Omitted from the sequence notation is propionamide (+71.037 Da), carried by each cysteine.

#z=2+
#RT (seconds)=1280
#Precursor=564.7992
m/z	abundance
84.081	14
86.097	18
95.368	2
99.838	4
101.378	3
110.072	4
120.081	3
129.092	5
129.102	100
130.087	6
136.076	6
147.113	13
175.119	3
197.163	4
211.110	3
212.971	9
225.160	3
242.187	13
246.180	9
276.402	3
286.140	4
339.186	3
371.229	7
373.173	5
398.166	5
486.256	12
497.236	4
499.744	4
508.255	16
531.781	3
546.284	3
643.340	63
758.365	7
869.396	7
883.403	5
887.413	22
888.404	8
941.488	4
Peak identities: Imm-K-NH3 (84.081); Imm-L/I (86.097); y1-H2O (129.102); y1-NH3 (130.087); y1 (147.113); b2-NH3 (225.160); b2 (242.187); y2 (246.180); b3 (371.229); int. KED (373.173); int. PGNE (398.166); b4 (486.256); int. PGNEV (497.236); y9-NH3++ (499.744); y9++ (508.255); y5 (546.284); y6 (643.340); y7 (758.365); y8-H2O (869.396); b8 (883.403); y8 (887.413)
ID: LKEDPGNEVK (confidence 99%)
Modified residues: none
Formula: C48H81N13O18
Bond coverage: 7 of 9
Source protein: Enoyl-CoA delta isomerase 2 (ECI2, A0AAA9TZC7)
Protein positions: 52-61
Taxon: Bos taurus
Peptide ends: one end was not made by the enzyme
Order not shown by the fragments: G6-E8

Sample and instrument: Species of origin: Bos taurus. Sample conditions: strain: German Holstein; material: kidney cortex and medulla; medium: total mixed ration, 15% crude protein. enzyme=trypsin. Spectrometer: Q Exactive HF.